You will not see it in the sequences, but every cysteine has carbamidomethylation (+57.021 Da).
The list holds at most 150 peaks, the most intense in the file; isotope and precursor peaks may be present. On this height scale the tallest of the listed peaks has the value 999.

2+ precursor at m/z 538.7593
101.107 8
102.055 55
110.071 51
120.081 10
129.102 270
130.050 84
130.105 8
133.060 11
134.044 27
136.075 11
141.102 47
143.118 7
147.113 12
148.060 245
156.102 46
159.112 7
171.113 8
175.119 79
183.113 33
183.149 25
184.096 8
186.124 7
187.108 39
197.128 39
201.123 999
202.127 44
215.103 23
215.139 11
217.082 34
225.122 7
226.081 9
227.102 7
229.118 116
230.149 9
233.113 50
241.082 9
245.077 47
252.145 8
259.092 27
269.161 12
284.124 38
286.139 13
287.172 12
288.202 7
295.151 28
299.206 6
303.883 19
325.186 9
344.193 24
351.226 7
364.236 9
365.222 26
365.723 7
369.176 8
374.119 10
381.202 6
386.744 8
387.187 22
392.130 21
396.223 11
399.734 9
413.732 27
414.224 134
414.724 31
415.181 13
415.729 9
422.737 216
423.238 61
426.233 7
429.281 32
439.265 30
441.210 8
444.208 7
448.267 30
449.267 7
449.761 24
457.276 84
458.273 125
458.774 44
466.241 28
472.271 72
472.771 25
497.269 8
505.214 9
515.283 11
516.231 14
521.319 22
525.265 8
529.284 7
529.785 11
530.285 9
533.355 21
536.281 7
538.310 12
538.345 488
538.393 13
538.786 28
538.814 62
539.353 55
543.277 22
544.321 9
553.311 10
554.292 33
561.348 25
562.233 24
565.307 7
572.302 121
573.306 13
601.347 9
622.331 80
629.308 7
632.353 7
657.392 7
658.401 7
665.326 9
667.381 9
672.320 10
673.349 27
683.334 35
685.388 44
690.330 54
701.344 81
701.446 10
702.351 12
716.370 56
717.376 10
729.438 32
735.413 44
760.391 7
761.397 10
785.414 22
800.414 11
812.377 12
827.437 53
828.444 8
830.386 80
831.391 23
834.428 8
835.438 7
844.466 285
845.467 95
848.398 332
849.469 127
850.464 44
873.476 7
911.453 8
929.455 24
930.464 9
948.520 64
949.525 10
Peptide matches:
#1 DIGTKGLN[+0.9840]EE (prob. 99%)
Modified residues: deamidation on N8
Molecular formula: C44H73N11O20
Monoisotopic mass: 1075.5033 Da
Error: +0.7 ppm
Explained intensity: 40%
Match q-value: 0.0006
Species: Homo sapiens
Measured neutral mass: 1075.504 Da
Residues the ladder does not order: D1-I2
Explained peaks: immonium K 101.11 | immonium E 102.06 | y(1)-H2O 130.05 | internal IG-CO 143.12 | y(1) 148.06 | internal IG 171.11 | internal KG 186.12 | a(2) 201.12 | a(2) iso1 202.13 | internal N[+0.9840]E-CO 217.08 | b(2) 229.12 | internal TK 230.15 | internal N[+0.9840]E 245.08 | y(2)-H2O 259.09 | internal GTK-H2O 269.16 | b(3) 286.14 | internal GTK 287.17 | internal KGL 299.21 | internal GTKG 344.19 | b(4)-H2O 369.18 | y(3)-H2O 374.12 | b(4) 387.19 | y(3) 392.13 | internal GLN[+0.9840]E 415.18 | b(5)-H2O 497.27 | y(4) 505.21 | b(5) 515.28 | b(6)-H2O 554.29 | y(5) 562.23 | b(6) 572.30 | b(6) iso1 573.31 | a(7) 657.39 | b(7)-H2O 667.38 | y(6)-H2O 672.32 | b(7) 685.39 | y(6) 690.33 | b(8) 800.41 | y(8)-H2O 830.39 | y(8)-H2O iso1 831.39 | y(8) 848.40 | b(9)-H2O 911.45 | b(9) 929.46 | b(9) iso1 930.46

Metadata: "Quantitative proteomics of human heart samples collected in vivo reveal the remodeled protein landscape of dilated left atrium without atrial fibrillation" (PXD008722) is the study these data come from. Sample organism: Homo sapiens. Sample conditions: material: right atrium biopsy; clinical group: mitral valve regurgitation; fraction: 5. Proteins were cut into peptides with trypsin. Mass spectrometer: Q Exactive. Fragmentation method: HCD.